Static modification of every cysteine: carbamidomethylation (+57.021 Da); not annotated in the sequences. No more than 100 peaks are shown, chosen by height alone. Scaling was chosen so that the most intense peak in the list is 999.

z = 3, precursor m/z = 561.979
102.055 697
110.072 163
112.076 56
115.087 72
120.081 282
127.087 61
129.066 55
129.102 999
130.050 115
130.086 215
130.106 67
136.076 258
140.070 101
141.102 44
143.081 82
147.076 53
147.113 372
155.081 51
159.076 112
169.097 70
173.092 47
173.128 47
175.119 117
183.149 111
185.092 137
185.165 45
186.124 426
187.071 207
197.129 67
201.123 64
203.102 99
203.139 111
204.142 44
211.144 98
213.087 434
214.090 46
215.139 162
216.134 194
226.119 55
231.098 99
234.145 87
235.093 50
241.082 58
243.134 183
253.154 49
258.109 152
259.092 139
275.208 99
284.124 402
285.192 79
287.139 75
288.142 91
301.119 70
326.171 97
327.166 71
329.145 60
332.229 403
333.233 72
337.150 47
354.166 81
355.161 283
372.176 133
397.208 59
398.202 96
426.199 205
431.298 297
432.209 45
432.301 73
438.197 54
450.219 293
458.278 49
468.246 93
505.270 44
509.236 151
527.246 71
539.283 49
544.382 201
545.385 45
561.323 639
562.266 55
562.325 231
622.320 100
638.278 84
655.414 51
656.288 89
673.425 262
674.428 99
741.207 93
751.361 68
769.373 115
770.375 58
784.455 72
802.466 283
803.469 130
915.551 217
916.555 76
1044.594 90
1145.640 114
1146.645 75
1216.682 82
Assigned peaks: 110.072 (imm(H)), 129.102 (y1-H2O), 130.086 (y1-NH3), 130.106 (y1-H2O iso1), 147.113 (y1), 185.092 (b2-H2O), 201.123 (y2-NH3), 203.102 (b2), 253.154 (y4++), 458.278 (y8++), 751.361 (b6-H2O), 769.373 (b6), 770.375 (b6 iso1), 784.455 (y7-H2O), 802.466 (y7), 803.469 (y7 iso1), 915.551 (y8), 916.555 (y8 iso1)
Peptide candidates:
* TTLRCHLTPVRMAK (0.90)
Molecular formula: C71H126N24O19S2 | Monoisotopic mass: 1682.9073 Da | Share of listed intensity explained: 23% | Bond coverage: 5 of 13 | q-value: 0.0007 | Taxon: Equus caballus | Measured neutral mass: 1682.915 Da

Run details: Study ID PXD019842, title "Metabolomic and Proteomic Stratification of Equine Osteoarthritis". In terms of species, the sample is from Equus caballus. Experimental condition: material: synovial fluid; extract: ProteoMiner depleted. The enzyme used for digestion was trypsin. What were the spectra measured on? Q Exactive.